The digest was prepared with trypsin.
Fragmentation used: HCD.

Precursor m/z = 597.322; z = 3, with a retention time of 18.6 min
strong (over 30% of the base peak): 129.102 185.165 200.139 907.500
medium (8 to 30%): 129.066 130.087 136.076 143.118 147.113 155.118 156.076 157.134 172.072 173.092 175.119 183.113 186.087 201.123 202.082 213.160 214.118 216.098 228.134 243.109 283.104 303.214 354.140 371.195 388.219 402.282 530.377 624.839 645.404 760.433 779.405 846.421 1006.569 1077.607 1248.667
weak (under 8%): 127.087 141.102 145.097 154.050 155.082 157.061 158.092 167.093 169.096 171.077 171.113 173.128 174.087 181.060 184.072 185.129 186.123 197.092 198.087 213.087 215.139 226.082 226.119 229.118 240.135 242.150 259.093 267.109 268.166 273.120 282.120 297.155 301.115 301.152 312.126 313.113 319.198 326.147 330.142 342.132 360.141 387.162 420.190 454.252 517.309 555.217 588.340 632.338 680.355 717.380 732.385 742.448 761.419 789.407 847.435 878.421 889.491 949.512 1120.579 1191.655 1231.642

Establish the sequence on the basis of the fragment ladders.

The precursor at m/z 597.322, charge 3+, has a neutral mass of 1788.944 Da.

y series, read from the C-terminus, beginning at water plus a proton (19.018):
y1 147.113: +128.095 = K
y2 303.214: +156.101 = R
y3 402.282: +99.068 = V
y4 530.377: +128.095 = K
y5 645.404: +115.027 = D
y6 760.433: +115.029 = D
y7 907.500: +147.067 = F
y8 1006.569: +99.069 = V
y9 1077.607: +71.038 = A
y10 1191.655: +114.048 = N
y11 1248.667: +57.012 = G
From the last y ion up to MH+: 541.28 = residues not identified by this step

These singly charged ions give only part of the sequence: <gap 541.28>GNAVFDDKVRK.

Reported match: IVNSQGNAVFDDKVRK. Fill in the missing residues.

541.28: IVNSQ, 541.286 by calculation
The peptide's calculated mass is 1788.948 Da.

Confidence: very high
Peak assignments: 185.17 = a2, 907.50 = y7, 129.10 = y1-H2O, 213.16 = b2, 530.38 = y4, 645.40 = y5, 1006.57 = y8, 1248.67 = y11, 147.11 = y1, 243.11 = GNA internal, 1077.61 = y9, 760.43 = y6, 130.09 = y1-NH3, 402.28 = y3, 303.21 = y2, 624.84 = y11^2, 330.14 = NSQ internal, 680.36 = y12-NH3^2, 1191.66 = y10, 732.39 = y13^2, 1231.64 = y11-NH3, 454.25 = y7^2, 301.15 = VNS internal, 889.49 = y7-H2O, 789.41 = y14^2, 273.12 = SQG internal, 387.16 = NSQG internal